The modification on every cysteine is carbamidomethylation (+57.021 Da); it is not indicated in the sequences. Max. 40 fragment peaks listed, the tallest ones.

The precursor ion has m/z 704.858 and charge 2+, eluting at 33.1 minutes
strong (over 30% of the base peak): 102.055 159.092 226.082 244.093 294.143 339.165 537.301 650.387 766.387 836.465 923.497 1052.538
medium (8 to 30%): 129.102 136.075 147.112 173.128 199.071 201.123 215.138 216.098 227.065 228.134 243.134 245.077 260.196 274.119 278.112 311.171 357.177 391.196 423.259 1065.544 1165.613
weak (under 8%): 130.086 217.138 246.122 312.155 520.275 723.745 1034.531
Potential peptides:
* ENLESWLNYLK (very high)
Formula: C65H97N15O20; Share of listed intensity explained: 78%; Bonds covered: 9 of 10; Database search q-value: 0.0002; Taxon: Homo sapiens; Precursor neutral mass: 1407.701 Da; Order not fixed by the main ion series: E1-N2
Peaks accounted for: 147.112: y(1), 260.196: y(2), 423.259: y(3), 537.301: y(4), 650.387: y(5), 836.465: y(6), 923.497: y(7), 1052.538: y(8), 1165.613: y(9), 244.093: b(2), 357.177: b(3), 129.102: y(1)-H2O, 130.086: y(1)-NH3, 520.275: y(4)-NH3, 1034.531: y(8)-H2O, 226.082: b(2)-H2O, 227.065: b(2)-NH3, 339.165: b(3)-H2O, 102.055: a(1), 216.098: a(2), 215.138: int(LE-CO), 228.134: int(NL), 243.134: int(LE), 246.122: int(SW-CO), 274.119: int(SW), 278.112: int(NY), 391.196: int(LNY), 136.075: Y immonium, 159.092: W immonium

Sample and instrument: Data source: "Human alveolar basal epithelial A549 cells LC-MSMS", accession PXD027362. Sample source (organism): Homo sapiens. The study identifies proteins that interact with endogenous vimentin in A549 human alveolar basal epithelial cells. Cell lysates were immunoprecipitated with an anti-vimentin antibody on Protein G beads, and the bound proteins were identified by LC-MS/MS. The sample: strain: A549; material: cell lysate. Protein digestion was performed with trypsin. Spectra were acquired by HCD fragmentation; the instrument was Q Exactive HF.